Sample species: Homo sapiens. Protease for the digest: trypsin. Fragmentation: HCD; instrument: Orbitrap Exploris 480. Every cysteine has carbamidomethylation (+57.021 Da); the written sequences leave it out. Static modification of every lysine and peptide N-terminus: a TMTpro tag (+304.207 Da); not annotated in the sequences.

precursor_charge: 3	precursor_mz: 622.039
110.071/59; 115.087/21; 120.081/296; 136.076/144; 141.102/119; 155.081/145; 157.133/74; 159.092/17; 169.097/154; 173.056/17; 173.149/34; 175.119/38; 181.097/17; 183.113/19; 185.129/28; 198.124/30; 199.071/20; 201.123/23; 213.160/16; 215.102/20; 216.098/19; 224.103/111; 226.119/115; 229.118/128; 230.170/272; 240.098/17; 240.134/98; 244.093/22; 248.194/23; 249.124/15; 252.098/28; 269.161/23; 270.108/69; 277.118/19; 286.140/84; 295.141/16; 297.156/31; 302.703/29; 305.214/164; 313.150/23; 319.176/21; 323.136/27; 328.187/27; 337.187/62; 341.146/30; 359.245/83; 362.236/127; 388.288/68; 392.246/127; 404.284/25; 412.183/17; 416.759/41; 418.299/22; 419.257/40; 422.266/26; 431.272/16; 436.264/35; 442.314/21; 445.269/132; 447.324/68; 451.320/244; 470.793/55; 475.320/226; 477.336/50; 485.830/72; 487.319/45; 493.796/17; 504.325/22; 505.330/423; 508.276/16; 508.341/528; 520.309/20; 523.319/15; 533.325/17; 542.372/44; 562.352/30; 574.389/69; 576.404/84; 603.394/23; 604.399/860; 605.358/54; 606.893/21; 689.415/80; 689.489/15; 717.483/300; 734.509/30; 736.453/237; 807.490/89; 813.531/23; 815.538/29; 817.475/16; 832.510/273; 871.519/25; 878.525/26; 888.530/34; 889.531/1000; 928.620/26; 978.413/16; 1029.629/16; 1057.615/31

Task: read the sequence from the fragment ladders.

The neutral mass calculated from the precursor m/z 622.039 and charge 3+ is 1863.095 Da.

In the y series, reading runs from the C-terminus and begins at water plus a proton (19.018):
y1 451.320: +432.302 = K(+304.21)
y2 508.341: +57.021 = G
y4 736.453: +228.112 = a gap that could be D + L/I, or E + V, or M + P
y5 807.490: +71.037 = A
y6 878.525: +71.035 = A
Going from the last y ion to the whole peptide (MH+): 985.58 = a gap of unknown composition

Start at 1.007 (a proton) and follow the b series from the N-terminus:
b1 392.246: +391.239 = S with the terminal +304.21
b2 505.330: +113.084 = L/I
b3 604.399: +99.069 = V
b4 717.483: +113.084 = L/I
b5 832.510: +115.027 = D
b6 889.531: +57.021 = G
b8 1057.615: +168.084 = a gap that could be A + P

Across the two ladders, b 889.531 to the complement of y 878.525: 97.05 = P

Reading, N- to C-terminus: SLVLDGPAA[228.112]GK (unresolved stretches are given as masses). L = Leu or Ile.

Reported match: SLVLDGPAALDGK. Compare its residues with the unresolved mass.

LD accounts for the 228.112 gap (calc. 228.111).
Total: 1863.096 Da calculated, 1863.095 Da from the precursor.

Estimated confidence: 0.99
Identified fragments: 141.10 -> internal PA-CO; 155.08 -> internal GP; 157.13 -> internal AL-CO; 169.10 -> internal PA; 173.06 -> internal DG; 185.13 -> internal AL; 201.12 -> internal LD-CO; 213.16 -> internal LV; 226.12 -> internal GPA; 229.12 -> internal LD; 240.13 -> internal PAA; 270.11 -> internal DGP; 286.14 -> internal LDG; 297.16 -> internal GPAA; 305.21 -> intact tag; 328.19 -> internal VLD; 341.15 -> internal DGPA; 392.25 -> b1+; 451.32 -> y1+; 477.34 -> a2+; 487.32 -> b2-H2O+; 505.33 -> b2+; 508.34 -> y2+; 576.40 -> a3+; 604.40 -> b3+; 605.36 -> y3-H2O+; 689.49 -> a4+; 717.48 -> b4+; 736.45 -> y4+; 807.49 -> y5+; 832.51 -> b5+; 871.52 -> b6-H2O+; 878.53 -> y6+; 889.53 -> b6+; 1029.63 -> a8+; 1057.62 -> b8+